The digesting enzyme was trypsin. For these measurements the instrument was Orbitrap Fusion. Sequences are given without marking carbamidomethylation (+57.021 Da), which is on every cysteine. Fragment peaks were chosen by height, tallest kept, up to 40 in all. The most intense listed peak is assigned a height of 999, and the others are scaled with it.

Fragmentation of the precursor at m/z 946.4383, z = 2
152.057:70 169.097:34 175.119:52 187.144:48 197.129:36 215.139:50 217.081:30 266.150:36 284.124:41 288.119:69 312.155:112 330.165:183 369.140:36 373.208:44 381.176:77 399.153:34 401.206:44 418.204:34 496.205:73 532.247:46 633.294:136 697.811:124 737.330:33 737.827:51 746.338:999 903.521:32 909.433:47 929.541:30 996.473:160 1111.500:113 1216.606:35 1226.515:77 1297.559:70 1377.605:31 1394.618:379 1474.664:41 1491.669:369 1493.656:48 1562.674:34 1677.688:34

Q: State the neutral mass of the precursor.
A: 1890.862 Da, from (m/z − 1.00728) × 2.

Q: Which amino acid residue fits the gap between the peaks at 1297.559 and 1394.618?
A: A difference of 97.059 is observed; it matches proline (P), residue mass 97.053.

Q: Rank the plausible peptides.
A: ITDAPPADDSYITNNRE
How sure: 0.99

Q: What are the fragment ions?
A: y13++ 746.34, y12+ 1394.62, y13+ 1491.67, b3+ 330.17, y8+ 996.47, y5+ 633.29, y12++ 697.81, y9+ 1111.50, b3-H2O+ 312.16, int. DAPP 381.18, int. PPADD 496.21, y11+ 1297.56, int. TDA 288.12, y13-NH3++ 737.83, b2+ 215.14, a2+ 187.14, y7+ 909.43, y4+ 532.25, a4+ 373.21, b4+ 401.21, b14+ 1474.66, int. DAP 284.12, int. APP 266.15, b2-H2O+ 197.13, y3+ 418.20, int. PADD 399.15, int. AP 169.10, y13-H2O++ 737.33, int. TD 217.08

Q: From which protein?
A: Uncharacterized protein (SPO3431, Q5LMY1, Ruegeria pomeroyi), residues 31 to 47.